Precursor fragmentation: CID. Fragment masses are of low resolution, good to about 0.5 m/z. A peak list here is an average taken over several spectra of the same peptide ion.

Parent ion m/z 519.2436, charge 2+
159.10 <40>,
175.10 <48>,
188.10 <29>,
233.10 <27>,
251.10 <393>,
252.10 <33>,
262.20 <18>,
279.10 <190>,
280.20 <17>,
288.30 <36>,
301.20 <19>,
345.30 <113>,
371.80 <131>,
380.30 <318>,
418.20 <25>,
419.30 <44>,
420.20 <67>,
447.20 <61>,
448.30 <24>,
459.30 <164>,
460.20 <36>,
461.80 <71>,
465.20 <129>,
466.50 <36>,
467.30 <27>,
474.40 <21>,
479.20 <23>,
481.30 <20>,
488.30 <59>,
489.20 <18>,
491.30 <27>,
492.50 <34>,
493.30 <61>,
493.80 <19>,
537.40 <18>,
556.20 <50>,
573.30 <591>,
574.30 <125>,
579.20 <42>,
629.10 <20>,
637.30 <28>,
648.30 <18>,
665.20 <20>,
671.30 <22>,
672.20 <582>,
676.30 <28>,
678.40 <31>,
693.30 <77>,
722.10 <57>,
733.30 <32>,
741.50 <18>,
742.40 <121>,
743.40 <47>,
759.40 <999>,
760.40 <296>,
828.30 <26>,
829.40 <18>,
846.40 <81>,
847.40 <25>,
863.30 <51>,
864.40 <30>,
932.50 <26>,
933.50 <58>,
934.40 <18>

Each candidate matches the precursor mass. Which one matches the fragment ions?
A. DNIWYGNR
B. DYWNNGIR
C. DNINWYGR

B: DYWNNGIR.

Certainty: 0.99
Peak labels:
159.10,immonium W
175.10,y1+
251.10,a2+
279.10,b2+
288.30,y2+
345.30,y3+
380.30,y6++
447.20,b3-H2O+
448.30,b3-H2O+ M+1
459.30,y4+
460.20,y4+ M+1
461.80,y7++
465.20,b3+
556.20,y5-NH3+
573.30,y5+
574.30,y5+ M+1
579.20,b4+
676.30,b5-NH3+
693.30,b5+
733.30,b6-NH3+
742.40,y6-NH3+
743.40,y6-NH3+ M+1
759.40,y6+
760.40,y6+ M+1
846.40,b7-NH3+
847.40,b7-NH3+ M+1
863.30,b7+
864.40,b7+ M+1